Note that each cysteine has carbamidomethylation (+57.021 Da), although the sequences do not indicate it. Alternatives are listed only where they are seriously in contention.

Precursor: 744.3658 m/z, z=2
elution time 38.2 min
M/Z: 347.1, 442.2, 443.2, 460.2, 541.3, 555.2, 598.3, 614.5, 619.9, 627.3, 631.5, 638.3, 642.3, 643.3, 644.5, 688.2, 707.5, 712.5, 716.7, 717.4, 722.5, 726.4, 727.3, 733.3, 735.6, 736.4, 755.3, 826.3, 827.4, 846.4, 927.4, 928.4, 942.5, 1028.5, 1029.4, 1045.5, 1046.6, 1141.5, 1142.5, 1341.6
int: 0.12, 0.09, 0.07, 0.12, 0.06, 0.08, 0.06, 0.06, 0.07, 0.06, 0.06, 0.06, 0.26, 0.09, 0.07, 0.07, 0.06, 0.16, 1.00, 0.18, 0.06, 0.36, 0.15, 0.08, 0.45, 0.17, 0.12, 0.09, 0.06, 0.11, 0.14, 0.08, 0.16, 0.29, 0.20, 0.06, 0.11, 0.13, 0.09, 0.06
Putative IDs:
1. M[+15.9949]AQITTAISCFTK (prob. 99%)
Mass error: +0.7 ppm
Explained intensity: 45%
Backbone bonds with an ion: 8 of 12
Observed mass: 1486.717 Da
Termini: one end was not made by the enzyme
Matched peaks: b3 at 347.1; b4-H2O at 442.2; b4 at 460.2; y4 at 555.2; y5 at 642.3; y5 M+1 at 643.3; b7 at 733.3; p-H2O(2+) at 735.6; y6 at 755.3; y7 at 826.3; b8 at 846.4; y8 at 927.4; y8 M+1 at 928.4; y9 at 1028.5; y9 M+1 at 1029.4; y10 at 1141.5; y10 M+1 at 1142.5; b12 at 1341.6

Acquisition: Sample conditions: run type: standard; material: synthetic tryptic peptide pool. Acquired on Orbitrap Fusion ETD with CID. Fragment m/z values are accurate only to about 0.5. No biological sample was used; the peptides were synthesised.